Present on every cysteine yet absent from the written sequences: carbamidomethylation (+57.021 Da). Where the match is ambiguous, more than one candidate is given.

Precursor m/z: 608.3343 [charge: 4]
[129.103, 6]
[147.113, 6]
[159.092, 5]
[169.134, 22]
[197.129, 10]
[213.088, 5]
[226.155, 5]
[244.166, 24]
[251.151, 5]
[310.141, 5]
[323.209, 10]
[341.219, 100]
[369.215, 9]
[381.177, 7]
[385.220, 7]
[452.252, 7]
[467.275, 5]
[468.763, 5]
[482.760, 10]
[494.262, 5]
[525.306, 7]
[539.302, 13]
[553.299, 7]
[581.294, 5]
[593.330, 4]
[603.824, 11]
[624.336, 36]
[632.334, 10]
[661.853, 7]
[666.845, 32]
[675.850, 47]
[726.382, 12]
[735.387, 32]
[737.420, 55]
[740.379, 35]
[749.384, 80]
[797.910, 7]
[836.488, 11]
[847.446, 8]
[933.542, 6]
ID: LRDKQWHLEGSFPVLATE[Dehydrated]PPK
Confidence: likely
Other contenders: LRDKQWHLEGSFPVLAT[Dehydrated]EPPK, long shot
Same sequence; the site is what is uncertain.
Protein: Beta-crystallin B1 (CRYBB1, P53674)
Residues: 232-252
Taxon: Homo sapiens
Observed mass: 2429.308 Da
Identified fragments for the leading candidate: 129.103 y(1)-H2O+ | 147.113 y(1)+ | 159.092 imm W | 169.134 PV-CO internal | 197.129 PV internal | 213.088 TE[Dehydrated] internal | 226.155 y(2)-H2O+ | 244.166 y(2)+ | 251.151 HL internal | 310.141 TE[Dehydrated]P internal | 323.209 y(3)-H2O+ | 341.219 y(3)+ | 369.215 y(7)++ | 381.177 ATE[Dehydrated]P internal | 385.220 b(3)+ | 452.252 y(4)+ | 467.275 y(9)++ | 482.760 b(7)++ | 539.302 b(8)++ | 553.299 y(5)+ | 593.330 PVLATE[Dehydrated] internal | 603.824 b(9)++ | 624.336 y(6)+ | 632.334 b(10)++ | 666.845 b(11)-H2O++ | 675.850 b(11)++ | 737.420 y(7)+ | 740.379 b(12)-H2O++ | 749.384 b(12)++ | 797.910 b(13)++ | 836.488 y(8)+ | 847.446 b(14)++ | 933.542 y(9)+

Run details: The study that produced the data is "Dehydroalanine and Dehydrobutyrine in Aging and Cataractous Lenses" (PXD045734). The sample was taken from Homo sapiens. The sample was digested using trypsin. Fragmentation: HCD; instrument: Q Exactive.